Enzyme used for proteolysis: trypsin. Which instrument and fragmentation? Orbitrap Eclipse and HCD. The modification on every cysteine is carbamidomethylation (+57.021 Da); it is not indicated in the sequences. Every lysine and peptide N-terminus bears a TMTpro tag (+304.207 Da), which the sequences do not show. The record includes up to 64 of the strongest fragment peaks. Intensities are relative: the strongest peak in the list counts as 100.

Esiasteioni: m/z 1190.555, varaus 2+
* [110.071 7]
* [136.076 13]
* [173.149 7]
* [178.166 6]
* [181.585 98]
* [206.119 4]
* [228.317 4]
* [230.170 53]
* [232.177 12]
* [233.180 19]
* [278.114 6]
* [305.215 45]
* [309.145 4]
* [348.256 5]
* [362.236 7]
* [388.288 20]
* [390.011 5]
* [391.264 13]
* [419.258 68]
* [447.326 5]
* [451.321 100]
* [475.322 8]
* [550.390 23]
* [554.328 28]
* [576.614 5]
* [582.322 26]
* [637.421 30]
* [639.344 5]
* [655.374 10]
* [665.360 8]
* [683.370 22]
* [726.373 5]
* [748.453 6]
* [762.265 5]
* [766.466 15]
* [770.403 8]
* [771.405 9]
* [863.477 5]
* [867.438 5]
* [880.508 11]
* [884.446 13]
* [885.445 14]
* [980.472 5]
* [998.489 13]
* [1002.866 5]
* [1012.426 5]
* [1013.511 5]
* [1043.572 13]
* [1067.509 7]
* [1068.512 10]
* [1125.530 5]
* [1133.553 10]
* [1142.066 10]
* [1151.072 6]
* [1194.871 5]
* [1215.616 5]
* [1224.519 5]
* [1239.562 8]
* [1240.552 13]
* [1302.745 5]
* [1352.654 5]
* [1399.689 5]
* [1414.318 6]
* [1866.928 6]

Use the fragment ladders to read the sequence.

The precursor ion (m/z 1190.555, charge 2+) has a neutral mass of 2379.095 Da.

The y series is read from the C-terminus and starts from water plus a proton (19.018):
y1 451.321: +432.303 = K(+304.21)
y2 550.390: +99.069 = V
y3 637.421: +87.031 = S
y4 766.466: +129.045 = E
y5 880.508: +114.042 = N
y6 1043.572: +163.064 = Y
y8 1215.616: +172.044 = maybe D + G; order not shown
Last y -> MH+ (whole peptide): 1164.49 = a gap, left open

In the b series, reading runs from the N-terminus and begins at a proton (1.007):
b1 419.258: +418.251 = N with the terminal +304.21
b2 582.322: +163.064 = Y
b3 683.370: +101.048 = T
b4 770.403: +87.033 = S
b5 884.446: +114.043 = N
b6 998.489: +114.043 = N

Between the cleavages of b 998.489 and y 1215.616, by the precursor mass: 167.01 = S(+79.97)

So far the sequence reads NYTSNNS(+79.97)[172.044 Da]YNESVK, with masses in place of the unread parts.

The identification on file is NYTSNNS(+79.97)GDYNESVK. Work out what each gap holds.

172.044 Da is GD, whose residues add up to 172.048.
Peptide mass: 2379.088 Da (calculated).

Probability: 99%
Fragment ions: 451.32 is y1, 550.39 is y2, 637.42 is y3, 766.47 is y4, 880.51 is y5, 1043.57 is y6, 1215.62 is y8, 419.26 is b1, 582.32 is b2, 683.37 is b3, 770.40 is b4, 884.45 is b5, 998.49 is b6, 748.45 is y4-H2O, 863.48 is y5-NH3, 665.36 is b3-H2O, 980.47 is b6-H2O, 1067.51 is b7-H3PO4, 1239.56 is b9-H3PO4, 391.26 is a1, 554.33 is a2, 655.37 is a3, 278.11 is int. YN, 136.08 is immonium Y, 305.22 is intact tag, 885.45 is b5 iso1